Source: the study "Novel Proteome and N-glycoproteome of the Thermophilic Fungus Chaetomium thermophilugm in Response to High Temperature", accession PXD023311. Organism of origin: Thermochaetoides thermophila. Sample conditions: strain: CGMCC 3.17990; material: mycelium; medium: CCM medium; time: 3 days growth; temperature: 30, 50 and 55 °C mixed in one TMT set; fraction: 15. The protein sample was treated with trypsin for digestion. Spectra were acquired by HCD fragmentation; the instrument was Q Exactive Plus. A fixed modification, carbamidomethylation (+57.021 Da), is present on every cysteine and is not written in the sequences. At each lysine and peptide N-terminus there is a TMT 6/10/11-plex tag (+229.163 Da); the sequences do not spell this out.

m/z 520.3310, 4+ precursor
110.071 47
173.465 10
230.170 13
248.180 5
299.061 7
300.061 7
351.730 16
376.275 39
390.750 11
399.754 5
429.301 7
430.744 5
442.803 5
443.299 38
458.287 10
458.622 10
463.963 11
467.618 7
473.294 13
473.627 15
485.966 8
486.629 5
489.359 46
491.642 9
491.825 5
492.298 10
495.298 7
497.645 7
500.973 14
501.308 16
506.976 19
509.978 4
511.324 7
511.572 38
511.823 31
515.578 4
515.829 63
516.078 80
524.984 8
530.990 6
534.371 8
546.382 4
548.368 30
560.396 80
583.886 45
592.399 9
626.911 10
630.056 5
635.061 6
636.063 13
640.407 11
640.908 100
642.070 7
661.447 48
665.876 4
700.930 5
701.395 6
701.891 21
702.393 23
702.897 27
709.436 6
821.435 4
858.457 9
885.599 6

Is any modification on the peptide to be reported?
Negative.

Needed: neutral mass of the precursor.
(m/z − 1.00728) × 4 = 2077.295 Da.

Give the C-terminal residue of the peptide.
Residue: lysine (K).

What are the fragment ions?
110.071 is imm. H | 230.170 is whole tag | 376.275 is y1 | 390.750 is y5-H2O 2+ | 399.754 is y5 2+ | 443.299 is b4 2+ | 473.294 is b9 3+ | 473.627 is b9 3+ 13C | 489.359 is y2 | 491.825 is b5 2+ | 492.298 is y7 2+ | 506.976 is b10 3+ | 515.829 is precursor-H2O 4+ | 516.078 is precursor-NH3 4+ | 548.368 is b6 2+ | 560.396 is y3 | 583.886 is b7 2+ | 640.908 is b8 2+ | 661.447 is y4 | 700.930 is b9-NH3 2+ | 709.436 is b9 2+ | 885.599 is b4

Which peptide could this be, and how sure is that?
LKGQPIANHTALK
Est. probability: 99%

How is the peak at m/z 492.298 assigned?
Peak at m/z 492.298, assigned y7 2+: the last 7 residues (ANHTALK), charge 2+.

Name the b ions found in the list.
b4, b5, b6, b7, b8, b9 and b10.